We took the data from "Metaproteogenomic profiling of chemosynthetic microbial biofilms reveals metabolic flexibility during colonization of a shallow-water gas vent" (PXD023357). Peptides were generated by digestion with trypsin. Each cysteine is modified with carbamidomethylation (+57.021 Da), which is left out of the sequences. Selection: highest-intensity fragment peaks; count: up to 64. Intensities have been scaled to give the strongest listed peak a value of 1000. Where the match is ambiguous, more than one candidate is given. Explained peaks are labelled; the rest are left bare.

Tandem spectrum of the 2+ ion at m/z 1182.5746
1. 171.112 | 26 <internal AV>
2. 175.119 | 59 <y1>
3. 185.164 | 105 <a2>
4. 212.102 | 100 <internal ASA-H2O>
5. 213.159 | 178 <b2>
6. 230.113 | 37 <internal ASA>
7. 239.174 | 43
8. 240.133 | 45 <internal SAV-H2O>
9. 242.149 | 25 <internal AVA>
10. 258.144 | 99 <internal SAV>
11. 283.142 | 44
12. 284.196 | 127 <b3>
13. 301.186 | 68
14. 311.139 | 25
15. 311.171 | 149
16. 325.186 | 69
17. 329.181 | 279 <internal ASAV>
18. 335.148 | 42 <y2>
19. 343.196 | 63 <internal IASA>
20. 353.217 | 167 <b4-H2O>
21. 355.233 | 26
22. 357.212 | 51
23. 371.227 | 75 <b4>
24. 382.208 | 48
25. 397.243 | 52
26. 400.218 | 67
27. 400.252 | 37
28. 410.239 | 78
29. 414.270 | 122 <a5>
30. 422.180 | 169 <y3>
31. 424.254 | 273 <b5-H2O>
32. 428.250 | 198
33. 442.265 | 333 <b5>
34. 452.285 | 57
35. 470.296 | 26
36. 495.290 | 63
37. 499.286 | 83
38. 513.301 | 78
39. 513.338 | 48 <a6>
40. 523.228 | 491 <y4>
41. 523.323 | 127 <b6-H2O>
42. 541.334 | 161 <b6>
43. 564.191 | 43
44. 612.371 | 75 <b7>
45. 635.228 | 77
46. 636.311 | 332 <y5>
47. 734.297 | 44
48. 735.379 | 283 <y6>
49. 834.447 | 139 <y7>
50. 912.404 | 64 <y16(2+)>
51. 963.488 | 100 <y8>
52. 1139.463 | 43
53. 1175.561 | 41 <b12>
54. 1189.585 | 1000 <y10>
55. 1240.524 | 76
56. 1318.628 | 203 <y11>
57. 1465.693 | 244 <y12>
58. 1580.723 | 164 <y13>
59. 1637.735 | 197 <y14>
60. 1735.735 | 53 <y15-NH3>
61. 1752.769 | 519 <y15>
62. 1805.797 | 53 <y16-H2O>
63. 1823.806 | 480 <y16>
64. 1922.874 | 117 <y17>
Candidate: VIASAVAN(deam)GDFEPEEVVITSCR
Confidence: confident, 99%
Other contenders: none close
Molecular formula: C101H162N26O37S
Calculated mass: 2363.1315 Da
Precursor error: +1.3 ppm
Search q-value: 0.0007
Neutral mass: 2363.135 Da